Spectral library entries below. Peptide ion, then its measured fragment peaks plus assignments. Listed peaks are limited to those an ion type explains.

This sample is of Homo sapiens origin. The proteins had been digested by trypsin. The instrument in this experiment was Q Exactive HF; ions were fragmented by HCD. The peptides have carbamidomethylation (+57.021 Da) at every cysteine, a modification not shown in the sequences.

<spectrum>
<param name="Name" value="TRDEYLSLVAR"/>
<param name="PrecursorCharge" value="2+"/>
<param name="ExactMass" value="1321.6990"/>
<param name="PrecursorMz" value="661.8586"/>
<m_z>102.06 112.09 136.08 158.09 173.13 175.12 201.12 229.13 241.13 258.16 328.20 356.16 373.18 458.31 502.22 545.34 602.82 603.32 652.85 653.35 658.43 778.37 821.49 847.39 865.40 950.52 978.49 1065.56 1077.56 1148.59</m_z>
<ab>14 15 27 18 9 100 13 16 37 14 9 10 15 9 13 23 11 14 17 26 20 9 29 13 21 26 26 42 17 14</ab>
<label>"immonium E" "immonium R-NH3" "immonium Y" "y1-NH3" "int LS-CO" "y1" "int LS" "y2-NH3" "b2-NH3" "b2" "y3-NH3" "b3-NH3" "b3" "y4" "b4" "y5" "y10-NH3++" "y10-NH3++ iso1" "precursor-H2O++" "precursor-NH3++" "y6" "b6" "y7" "b7-H2O" "b7" "y8" "b8" "y9" "b9" "b10"</label>
</spectrum>
Confidence in the match: 0.99

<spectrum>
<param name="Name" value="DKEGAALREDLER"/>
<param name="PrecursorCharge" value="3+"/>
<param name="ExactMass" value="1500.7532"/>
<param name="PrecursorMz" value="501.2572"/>
<m_z>112.09 129.07 158.09 175.12 187.07 200.10 226.12 227.10 240.13 244.13 258.14 355.16 373.17 417.25 457.24 462.91 495.59 532.27 536.79 556.79 565.30 620.82 629.82 661.31 800.38 913.47</m_z>
<ab>3 3 6 34 3 4 23 4 5 8 3 4 6 19 6 4 4 5 5 3 74 19 100 7 7 5</ab>
<label>"immonium R-NH3" "int GA" "y1-NH3" "y1" "int EG" "int GAA" "b2-H2O" "b2-NH3" "int KE-H2O" "b2" "int KE" "b3-H2O" "b3" "y3" "y7-NH3++" "y12+++" "precursor-NH3+++" "y4" "y9++" "y10-NH3++" "y10++" "y11-H2O++" "y11++" "y5" "y6-NH3" "y7-NH3"</label>
</spectrum>
Confidence in the match: 0.99